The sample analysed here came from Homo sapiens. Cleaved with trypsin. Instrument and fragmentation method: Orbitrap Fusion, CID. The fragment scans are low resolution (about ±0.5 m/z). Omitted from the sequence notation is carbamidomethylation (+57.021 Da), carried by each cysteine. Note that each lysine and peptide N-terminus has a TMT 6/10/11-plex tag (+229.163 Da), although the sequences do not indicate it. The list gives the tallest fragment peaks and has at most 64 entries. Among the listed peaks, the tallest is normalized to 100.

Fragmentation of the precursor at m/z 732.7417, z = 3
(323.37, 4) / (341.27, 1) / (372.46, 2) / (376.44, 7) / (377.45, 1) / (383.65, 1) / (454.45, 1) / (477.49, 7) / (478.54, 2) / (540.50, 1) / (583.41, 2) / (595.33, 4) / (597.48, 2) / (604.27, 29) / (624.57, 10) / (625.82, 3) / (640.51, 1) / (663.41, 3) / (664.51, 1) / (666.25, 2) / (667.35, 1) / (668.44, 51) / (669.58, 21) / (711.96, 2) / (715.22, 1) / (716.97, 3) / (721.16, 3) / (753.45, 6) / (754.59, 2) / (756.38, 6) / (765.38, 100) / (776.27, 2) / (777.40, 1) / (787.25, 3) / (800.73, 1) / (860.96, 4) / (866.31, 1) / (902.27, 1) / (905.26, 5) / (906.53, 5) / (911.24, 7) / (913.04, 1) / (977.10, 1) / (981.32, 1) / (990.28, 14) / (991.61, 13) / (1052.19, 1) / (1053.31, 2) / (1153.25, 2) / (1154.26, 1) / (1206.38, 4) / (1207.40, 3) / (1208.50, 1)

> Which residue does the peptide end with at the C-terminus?
Lysine, i.e. K.

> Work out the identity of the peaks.
  376.44 y1
  477.49 y2
  624.57 y3
  753.45 y4
  604.27 y8(2+)
  597.48 b5
  668.44 b6
  990.28 b9
  787.25 b14(2+)
  911.24 b16(2+)
  765.38 b7 or y11(2+)
  377.45 y1 M+1
  478.54 y2 M+1
  669.58 b6 M+1
  754.59 y4 M+1

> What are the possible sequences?
AAPAGAPPQPQDLEFTK, probability 0.99

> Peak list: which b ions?
b5, b6, b9, b14 and b16.

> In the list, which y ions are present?
y1, y2, y3, y4 and y8.

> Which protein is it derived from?
Cytochrome b-c1 complex subunit 2, mitochondrial (UQCRC2, P22695), residues 26 to 42.

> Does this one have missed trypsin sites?
Zero missed sites.